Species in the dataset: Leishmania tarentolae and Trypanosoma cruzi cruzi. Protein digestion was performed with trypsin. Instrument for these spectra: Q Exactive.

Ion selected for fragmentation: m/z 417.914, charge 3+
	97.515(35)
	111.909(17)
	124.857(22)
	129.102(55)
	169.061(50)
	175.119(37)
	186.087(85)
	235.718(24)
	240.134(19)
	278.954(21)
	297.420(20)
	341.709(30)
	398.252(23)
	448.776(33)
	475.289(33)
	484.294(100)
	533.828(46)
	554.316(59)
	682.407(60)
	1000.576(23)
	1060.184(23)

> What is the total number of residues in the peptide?
The peptide is 12 residues long.

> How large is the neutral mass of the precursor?
The expression (m/z − 1.00728) × 3 evaluates to 1250.720 Da.

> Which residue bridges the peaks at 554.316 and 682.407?
The interval measures 128.091 and matches lysine (K), residue mass 128.095.

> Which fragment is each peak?
y1 +R (175.119) | y5 (554.316) | y6 +K (682.407) | y6(2+) (341.709) | y7(2+) +I (398.252) | y8(2+) +T (448.776) | y9(2+) +A (484.294) | y10(2+) +V (533.828) | b2 +GQ (186.087) | y9-18(2+) (475.289) | b2-17 (169.061)

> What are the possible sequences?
{"GQVATIKGGHKR": "99%"}

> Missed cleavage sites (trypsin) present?
2 (after K7 and K11).

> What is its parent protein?
Uncharacterized protein (ECC02_001650, A0A7J6YER1, Trypanosoma cruzi), residues 280 to 291; it is shared, with other genes numbering 3.

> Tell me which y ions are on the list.
y1, y5, y6, y7, y8, y9 and y10.

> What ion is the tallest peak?
Ion y9(2+) is the peak at m/z 484.294: the last 9 residues (ATIKGGHKR), charge 2+.